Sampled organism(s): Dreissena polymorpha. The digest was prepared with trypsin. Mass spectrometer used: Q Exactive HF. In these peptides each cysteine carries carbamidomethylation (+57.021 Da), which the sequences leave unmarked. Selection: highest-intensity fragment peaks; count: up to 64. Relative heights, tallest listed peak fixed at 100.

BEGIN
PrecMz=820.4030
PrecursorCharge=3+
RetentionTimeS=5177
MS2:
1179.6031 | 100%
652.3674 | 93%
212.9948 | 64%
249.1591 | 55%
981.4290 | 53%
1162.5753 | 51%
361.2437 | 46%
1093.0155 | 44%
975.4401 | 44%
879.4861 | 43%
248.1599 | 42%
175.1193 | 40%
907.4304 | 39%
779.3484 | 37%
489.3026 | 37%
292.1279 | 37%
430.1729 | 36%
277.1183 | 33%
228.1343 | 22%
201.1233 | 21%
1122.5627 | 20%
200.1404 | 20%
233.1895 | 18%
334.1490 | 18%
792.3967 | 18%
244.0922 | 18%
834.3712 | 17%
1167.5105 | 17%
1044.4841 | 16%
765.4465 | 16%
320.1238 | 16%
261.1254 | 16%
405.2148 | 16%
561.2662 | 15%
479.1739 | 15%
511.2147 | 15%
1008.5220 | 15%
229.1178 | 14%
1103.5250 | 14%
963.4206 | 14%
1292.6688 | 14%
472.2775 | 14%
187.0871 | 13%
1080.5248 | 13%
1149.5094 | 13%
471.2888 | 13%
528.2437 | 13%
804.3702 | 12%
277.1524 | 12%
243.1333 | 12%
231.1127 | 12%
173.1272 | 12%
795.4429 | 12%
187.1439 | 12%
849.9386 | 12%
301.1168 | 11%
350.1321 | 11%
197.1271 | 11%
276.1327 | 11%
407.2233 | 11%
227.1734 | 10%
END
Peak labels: 173.13: internal LS-CO; 200.14: internal NI-CO; 201.12: internal LS; 228.13: internal NI; 229.12: internal DL; 244.09: internal NE; 248.16: y2; 249.16: internal IY-CO; 276.13: b3; 277.12: internal EF; 277.15: internal IY; 292.13: internal YQ; 320.12: internal FGD; 361.24: y3; 405.21: internal IYQ; 430.17: b5-H2O; 471.29: y4-H2O; 472.28: y4-NH3; 489.30: y4; 561.27: b6; 652.37: y5; 765.45: y6; 834.37: b9; 879.49: y7; 963.42: b10-H2O; 981.43: b10; 1008.52: y8; 1122.56: y9; 1149.51: b11-H2O; 1162.58: y10-NH3; 1167.51: b11; 1179.60: y10; 1292.67: y11
Candidates, best first: {"AGFGDLSGEFWLGNENIYQLTK": 0.99}
Formula: C113H163N27O35; Calculated monoisotopic mass: 2458.1805 Da; Precursor error: +2.7 ppm; Matched intensity: 63%; Observed mass: 2458.187 Da